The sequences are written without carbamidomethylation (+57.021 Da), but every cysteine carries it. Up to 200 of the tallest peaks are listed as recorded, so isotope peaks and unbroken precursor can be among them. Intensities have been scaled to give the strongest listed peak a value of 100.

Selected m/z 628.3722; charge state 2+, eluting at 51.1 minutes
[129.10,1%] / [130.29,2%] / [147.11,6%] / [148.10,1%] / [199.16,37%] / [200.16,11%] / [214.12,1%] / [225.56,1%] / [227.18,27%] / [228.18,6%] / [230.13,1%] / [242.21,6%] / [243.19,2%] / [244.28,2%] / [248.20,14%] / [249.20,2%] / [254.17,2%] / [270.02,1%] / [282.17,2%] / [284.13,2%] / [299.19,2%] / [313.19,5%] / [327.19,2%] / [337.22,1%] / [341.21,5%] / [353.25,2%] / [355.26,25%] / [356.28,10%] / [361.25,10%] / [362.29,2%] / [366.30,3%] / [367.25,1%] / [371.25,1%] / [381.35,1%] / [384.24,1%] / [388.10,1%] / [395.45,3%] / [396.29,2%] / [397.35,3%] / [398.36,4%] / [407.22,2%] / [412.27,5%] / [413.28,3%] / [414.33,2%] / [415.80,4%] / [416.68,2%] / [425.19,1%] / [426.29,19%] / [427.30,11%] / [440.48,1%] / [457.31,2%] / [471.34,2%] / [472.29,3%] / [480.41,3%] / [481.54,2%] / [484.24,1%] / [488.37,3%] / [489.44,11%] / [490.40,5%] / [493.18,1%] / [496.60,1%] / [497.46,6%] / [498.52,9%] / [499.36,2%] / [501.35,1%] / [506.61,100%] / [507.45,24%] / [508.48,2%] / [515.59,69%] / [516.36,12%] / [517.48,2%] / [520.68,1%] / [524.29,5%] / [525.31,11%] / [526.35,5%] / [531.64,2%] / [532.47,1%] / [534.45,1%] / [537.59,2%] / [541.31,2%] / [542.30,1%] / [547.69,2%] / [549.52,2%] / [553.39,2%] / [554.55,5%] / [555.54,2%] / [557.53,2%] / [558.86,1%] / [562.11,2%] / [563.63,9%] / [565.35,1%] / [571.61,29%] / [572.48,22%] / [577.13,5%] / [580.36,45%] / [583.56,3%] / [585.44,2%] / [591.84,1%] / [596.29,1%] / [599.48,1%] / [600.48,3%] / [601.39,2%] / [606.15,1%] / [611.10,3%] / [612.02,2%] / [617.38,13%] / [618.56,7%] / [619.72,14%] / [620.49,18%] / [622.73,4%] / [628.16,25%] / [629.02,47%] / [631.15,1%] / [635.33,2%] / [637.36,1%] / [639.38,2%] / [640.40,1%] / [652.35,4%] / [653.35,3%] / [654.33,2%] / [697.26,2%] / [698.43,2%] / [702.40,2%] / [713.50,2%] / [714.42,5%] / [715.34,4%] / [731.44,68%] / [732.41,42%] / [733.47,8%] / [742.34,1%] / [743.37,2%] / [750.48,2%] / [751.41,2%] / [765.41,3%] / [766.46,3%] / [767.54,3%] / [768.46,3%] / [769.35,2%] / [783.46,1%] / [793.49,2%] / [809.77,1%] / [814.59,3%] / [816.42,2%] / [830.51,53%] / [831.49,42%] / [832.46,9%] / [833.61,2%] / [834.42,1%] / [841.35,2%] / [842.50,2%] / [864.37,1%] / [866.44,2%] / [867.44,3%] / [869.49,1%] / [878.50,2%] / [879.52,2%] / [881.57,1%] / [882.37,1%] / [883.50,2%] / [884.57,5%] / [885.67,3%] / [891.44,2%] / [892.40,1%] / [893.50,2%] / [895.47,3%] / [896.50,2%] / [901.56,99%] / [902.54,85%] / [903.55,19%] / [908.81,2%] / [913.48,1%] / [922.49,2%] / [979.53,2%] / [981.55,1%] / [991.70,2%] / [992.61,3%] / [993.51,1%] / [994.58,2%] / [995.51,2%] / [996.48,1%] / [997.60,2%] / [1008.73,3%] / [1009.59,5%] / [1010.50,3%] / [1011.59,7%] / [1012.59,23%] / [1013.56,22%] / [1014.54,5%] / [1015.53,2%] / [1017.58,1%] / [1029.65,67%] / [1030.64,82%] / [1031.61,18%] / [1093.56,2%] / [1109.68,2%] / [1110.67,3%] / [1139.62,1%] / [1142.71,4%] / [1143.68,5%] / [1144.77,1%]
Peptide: LLQAVNQQLTK
Confidence in the match: secure
Other possibilities: none
PTMs: none; Formula: C55H98N16O17; Precursor error: +0.2 ppm; Bond coverage: 10 of 10; Peptide ends: one end was not made by the enzyme
Labelled peaks: 901.56 (y8); 515.59 (y9²⁺); 731.44 (y6); 1029.65 (y9); 830.51 (y7); 732.41 (y6 isotope); 199.16 (a2); 227.18 (b2); 355.26 (b3); 1012.59 (y9-NH3); 426.29 (b4); 248.20 (y2); 619.72 (prec-H2O²⁺); 617.38 (y5); 525.31 (b5); 489.44 (y4); 361.25 (y3); 1011.59 (y9-H2O); 618.56 (y5 isotope); 147.11 (y1); 526.35 (b5 isotope); 714.42 (y6-NH3); 490.40 (y4 isotope); 1142.71 (y10); 398.36 (a4); 895.47 (b8); 1008.73 (b9); 472.29 (y4-NH3); 639.38 (b6); 896.50 (b8 isotope); 362.29 (y3 isotope); 883.50 (y8-H2O); 471.34 (y4-H2O); 1109.68 (b10); 640.40 (b6 isotope)

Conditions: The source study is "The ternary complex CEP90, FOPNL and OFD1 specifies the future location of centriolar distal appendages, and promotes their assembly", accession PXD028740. Organism: Homo sapiens. Digest: trypsin. Note that the data were acquired on Orbitrap Fusion with CID fragmentation. The fragment scans are low resolution (about ±0.5 m/z).